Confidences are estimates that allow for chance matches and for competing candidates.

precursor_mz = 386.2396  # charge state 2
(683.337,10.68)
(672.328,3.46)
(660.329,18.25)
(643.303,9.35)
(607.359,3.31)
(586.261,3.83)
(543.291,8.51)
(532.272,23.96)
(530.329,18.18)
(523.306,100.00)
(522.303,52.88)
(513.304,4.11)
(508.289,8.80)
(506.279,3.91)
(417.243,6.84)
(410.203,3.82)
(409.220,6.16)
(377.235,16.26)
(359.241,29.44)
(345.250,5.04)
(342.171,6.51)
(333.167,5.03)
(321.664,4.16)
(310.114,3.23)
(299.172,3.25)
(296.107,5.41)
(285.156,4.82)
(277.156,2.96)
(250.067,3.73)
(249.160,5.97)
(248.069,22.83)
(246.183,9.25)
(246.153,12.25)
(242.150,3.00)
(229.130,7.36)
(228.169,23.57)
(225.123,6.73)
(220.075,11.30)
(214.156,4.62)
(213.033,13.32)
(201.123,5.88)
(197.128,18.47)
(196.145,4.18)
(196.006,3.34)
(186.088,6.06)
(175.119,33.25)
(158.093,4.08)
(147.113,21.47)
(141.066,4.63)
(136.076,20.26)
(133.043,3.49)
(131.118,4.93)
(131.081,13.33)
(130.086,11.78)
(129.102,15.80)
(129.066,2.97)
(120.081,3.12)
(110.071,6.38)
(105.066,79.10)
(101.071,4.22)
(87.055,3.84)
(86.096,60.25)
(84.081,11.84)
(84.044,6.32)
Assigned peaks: 84.04 imm Q-17; 84.08 imm K-17; 86.10 imm L/I; 101.07 a1; 129.10 y1-18; 130.09 y1-17; 147.11 y1; 214.16 a2; 225.12 b2-17; 228.17 y2-18; 242.15 b2; 246.18 y2; 285.16 internal GQV; 299.17 b3; 345.25 y3; 377.24 p-18^2; 409.22 b4-18; 410.20 b4-17; 508.29 b5-18; 513.30 y5-17; 530.33 y5; 607.36 b6-18
Ranking:
- QLGQVVK 0.99
Modified residues: none
Chemical formula: C34H62N10O10
Calculated monoisotopic mass: 770.4650 Da
Mass error: -0.5 ppm
Explained intensity: 30%
Cleavages seen: 5 of 6
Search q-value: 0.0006
Precursor neutral mass: 770.465 Da
Order not fixed by the main ion series: Q1-L2

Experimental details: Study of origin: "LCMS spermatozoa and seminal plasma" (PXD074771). Sampled organism(s): Equus caballus. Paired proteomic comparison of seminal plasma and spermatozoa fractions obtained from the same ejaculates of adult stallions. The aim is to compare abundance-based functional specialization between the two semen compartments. The enzyme used for digestion was trypsin. Note that the data were acquired on Q Exactive HF with HCD fragmentation.